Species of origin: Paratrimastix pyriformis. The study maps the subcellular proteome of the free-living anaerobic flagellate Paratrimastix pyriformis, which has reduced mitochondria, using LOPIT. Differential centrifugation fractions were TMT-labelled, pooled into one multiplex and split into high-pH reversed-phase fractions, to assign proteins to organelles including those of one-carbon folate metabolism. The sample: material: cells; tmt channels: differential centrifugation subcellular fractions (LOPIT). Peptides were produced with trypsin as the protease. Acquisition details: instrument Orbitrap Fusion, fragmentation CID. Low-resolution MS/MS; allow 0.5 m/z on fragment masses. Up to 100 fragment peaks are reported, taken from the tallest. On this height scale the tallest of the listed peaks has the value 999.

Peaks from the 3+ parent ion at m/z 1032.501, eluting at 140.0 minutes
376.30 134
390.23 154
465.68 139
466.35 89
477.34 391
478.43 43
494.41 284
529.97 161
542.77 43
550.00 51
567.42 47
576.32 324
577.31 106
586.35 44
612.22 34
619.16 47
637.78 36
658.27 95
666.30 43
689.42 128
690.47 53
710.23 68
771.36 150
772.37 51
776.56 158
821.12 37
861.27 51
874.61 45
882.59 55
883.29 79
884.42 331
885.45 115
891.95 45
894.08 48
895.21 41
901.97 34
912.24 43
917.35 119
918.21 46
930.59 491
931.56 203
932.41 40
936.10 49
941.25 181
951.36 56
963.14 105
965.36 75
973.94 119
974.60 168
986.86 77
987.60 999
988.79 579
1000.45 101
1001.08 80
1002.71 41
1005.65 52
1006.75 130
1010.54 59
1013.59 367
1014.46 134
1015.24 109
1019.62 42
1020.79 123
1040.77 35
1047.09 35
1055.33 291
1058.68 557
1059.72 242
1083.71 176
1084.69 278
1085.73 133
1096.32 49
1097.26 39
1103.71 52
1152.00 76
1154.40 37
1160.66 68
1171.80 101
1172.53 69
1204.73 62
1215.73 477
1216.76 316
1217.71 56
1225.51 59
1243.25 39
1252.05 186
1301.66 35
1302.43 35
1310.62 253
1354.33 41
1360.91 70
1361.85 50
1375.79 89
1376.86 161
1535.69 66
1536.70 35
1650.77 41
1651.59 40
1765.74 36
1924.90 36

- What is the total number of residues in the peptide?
  Length: 25 residues.

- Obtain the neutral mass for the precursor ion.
  In daltons, 3094.481, from (m/z − 1.00728) × 3.

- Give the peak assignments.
  376.30: y(1) | 477.34: y(2) | 576.32: y(3) | 689.42: y(4) | 776.56: y(5) | 930.59: y(7) | 987.60: y(8) | 494.41: y(8)^2 | 1058.68: y(9) | 529.97: y(9)^2 | 1171.80: y(10) | 586.35: y(10)^2 | 941.25: y(16)^2 | 1006.75: y(17)^2 | 390.23: b(1) | 658.27: b(4) | 771.36: b(5) | 884.42: b(6) | 1013.59: b(7) | 1084.69: b(8) | 1215.73: b(9) | 1375.79: b(10) | 1535.69: b(11) | 1650.77: b(12) | 1924.90: b(15) | 963.14: b(15)^2 | 1019.62: b(16)^2 | 1055.33: b(17)^2 | 1083.71: b(18)^2 | 1160.66: b(20)^2 | 1010.54: b(16)-H2O^2 | 478.43: y(2) M+1 | 577.31: y(3) M+1 | 690.47: y(4) M+1 | 772.37: b(5) M+1 | 885.45: b(6) M+1 | 931.56: y(7) M+1 | 988.79: y(8) M+1 | 1014.46: b(7) M+1 | 1059.72: y(9) M+1 | 1085.73: b(8) M+1 | 1216.76: b(9) M+1 | 1536.70: b(11) M+1 | 1651.59: b(12) M+1

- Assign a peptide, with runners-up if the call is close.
  (tmt)-C(cam)PGNLLEAMC(cam)C(cam)DGGC(cam)IAGPGSIVTK(tmt) [99%]

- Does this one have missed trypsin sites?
  None present.